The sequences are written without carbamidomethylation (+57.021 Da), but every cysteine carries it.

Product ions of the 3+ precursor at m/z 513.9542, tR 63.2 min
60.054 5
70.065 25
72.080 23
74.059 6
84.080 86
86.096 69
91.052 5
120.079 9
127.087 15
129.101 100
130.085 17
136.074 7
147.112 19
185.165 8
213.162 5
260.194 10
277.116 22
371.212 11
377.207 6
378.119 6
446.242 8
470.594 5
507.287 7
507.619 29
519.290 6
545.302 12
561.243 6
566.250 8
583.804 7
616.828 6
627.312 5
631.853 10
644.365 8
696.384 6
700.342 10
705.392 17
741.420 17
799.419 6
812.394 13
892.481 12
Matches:
#1 VLTDVGDVPVQEIR (0.90)
Theoretical neutral mass: 1538.8304 Da
Error: +6.7 ppm
Share of listed intensity explained: 31%
From protein: arginase (L484_025588, W9RJ66)
Precursor neutral mass: 1538.841 Da
Annotated peaks: immonium L/I (86.096); immonium P (70.065); immonium V (72.080); y6 (741.420); y4 (545.302); y6^2 (371.212); b7 (700.342); a2 (185.165); y5 (644.365); b8 (799.419); immonium T (74.059); b2 (213.162)

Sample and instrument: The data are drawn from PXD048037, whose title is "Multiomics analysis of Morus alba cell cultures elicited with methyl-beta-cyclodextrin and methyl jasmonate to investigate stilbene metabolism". The biological material was derived from Morus alba. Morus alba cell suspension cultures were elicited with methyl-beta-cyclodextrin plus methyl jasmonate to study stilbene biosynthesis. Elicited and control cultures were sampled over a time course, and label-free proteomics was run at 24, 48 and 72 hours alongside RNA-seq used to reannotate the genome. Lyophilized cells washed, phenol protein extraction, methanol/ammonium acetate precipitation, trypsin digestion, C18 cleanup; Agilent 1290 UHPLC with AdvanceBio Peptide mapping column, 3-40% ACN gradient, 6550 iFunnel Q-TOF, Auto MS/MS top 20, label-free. Experimental condition: material: suspension culture cells; extract: total protein, phenol extraction, tryptic digest. The enzyme used for digestion was trypsin. Acquisition details: instrument 6550 iFunnel Q-TOF LC/MS, fragmentation CID.